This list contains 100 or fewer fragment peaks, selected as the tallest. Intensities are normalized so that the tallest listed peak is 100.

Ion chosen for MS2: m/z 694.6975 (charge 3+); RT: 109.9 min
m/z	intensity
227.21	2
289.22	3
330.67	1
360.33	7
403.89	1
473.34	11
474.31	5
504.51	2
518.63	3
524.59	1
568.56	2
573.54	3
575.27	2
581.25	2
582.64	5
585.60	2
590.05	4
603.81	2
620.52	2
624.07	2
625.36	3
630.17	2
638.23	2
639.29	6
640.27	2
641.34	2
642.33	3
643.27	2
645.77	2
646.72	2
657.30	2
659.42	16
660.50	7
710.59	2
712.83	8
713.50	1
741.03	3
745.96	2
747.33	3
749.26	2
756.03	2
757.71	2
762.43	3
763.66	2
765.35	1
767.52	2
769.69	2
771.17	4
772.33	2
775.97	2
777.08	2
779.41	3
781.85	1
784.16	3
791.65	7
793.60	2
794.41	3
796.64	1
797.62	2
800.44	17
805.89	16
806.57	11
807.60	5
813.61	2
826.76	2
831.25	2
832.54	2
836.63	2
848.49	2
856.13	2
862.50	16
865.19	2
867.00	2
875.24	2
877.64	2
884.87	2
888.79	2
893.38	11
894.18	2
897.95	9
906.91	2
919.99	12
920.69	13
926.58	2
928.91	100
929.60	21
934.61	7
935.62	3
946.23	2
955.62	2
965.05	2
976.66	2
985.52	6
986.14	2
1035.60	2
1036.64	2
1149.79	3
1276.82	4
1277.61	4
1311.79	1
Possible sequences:
* ILAGEPDHTTLGAFWLANR - 0.99
Molecular formula: C95H144N26O27
Error: +0.6 ppm
Bond coverage: 9 of 18
Fragment ions:
289.22 → y2 +NR
360.33 → y3 +A
473.34 → y4 +L
659.42 → y5 +W
806.57 → y6 +F
877.64 → y7 +A
625.36 → y11^2
893.38 → y16^2
928.91 → y17^2 +A
1276.82 → b13
805.89 → b15^2 +FW
897.95 → b17^2 +LA
474.31 → y4 iso1
660.50 → y5 iso1
807.60 → y6 iso1

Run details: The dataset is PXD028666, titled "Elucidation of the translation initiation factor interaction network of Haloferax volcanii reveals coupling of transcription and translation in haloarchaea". Sample species: Haloferax volcanii. Sample conditions: material: cytoplasmic extract, nickel affinity eluate; extract: His6-tag co-affinity isolation, tryptic digest. The enzyme used for digestion was trypsin. Data were collected with CID fragmentation on LTQ Orbitrap Velos. Fragment m/z values are accurate only to about 0.5.